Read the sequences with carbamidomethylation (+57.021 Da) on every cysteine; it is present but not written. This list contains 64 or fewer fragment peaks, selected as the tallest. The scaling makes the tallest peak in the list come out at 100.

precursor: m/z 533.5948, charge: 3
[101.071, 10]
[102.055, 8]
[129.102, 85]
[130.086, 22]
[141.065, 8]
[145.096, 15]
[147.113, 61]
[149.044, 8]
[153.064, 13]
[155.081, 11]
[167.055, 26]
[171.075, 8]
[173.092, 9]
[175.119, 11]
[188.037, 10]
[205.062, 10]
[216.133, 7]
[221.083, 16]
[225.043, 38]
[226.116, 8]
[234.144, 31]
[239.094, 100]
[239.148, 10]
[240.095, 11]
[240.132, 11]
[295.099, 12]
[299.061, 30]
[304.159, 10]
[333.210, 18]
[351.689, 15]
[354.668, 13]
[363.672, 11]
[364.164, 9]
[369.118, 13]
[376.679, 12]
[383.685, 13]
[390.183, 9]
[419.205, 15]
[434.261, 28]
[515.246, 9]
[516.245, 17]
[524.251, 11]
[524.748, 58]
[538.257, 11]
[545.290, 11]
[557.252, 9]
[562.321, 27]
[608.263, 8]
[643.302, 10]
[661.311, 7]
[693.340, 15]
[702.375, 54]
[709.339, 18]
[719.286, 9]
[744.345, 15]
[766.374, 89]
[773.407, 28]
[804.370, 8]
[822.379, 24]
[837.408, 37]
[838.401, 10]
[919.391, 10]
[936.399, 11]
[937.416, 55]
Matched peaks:
101.07  a1
102.06  immonium E
129.10  y1-H2O
130.09  y1-NH3
147.11  y1
239.15  b2-H2O
240.13  b2-NH3
333.21  y3
351.69  y7-CH4SO²⁺
383.69  y7²⁺
419.21  y8²⁺
434.26  y4
545.29  y5-NH3
557.25  b5-NH3
562.32  y5
643.30  b6-H2O
661.31  b6
702.38  y7-CH4SO
709.34  y6
744.35  b7-H2O
766.37  y7
773.41  y8-CH4SO
837.41  y8
Candidate sequences:
#1 QKETSSTAGM(ox)QTSVK (prob. 0.98)
Theoretical neutral mass: 1597.7618 Da
Precursor error: +0.5 ppm
Observed mass: 1597.763 Da
Order taken from the database: Q1-S6, S13-V14

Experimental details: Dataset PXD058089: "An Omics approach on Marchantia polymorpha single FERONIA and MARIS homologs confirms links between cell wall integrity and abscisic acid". Sample origin: Marchantia polymorpha. Sample details: run type: fraction series; material: thallus with rhizoids; pooled conditions: Tak-1, Tak-2, Mpfer-1, Mpmri-1; extract: strong cation exchange fractionation; fraction: SCX fraction 5. Protein cleavage by trypsin. The fragmentation method was HCD, and the measurements were made on Q Exactive Plus.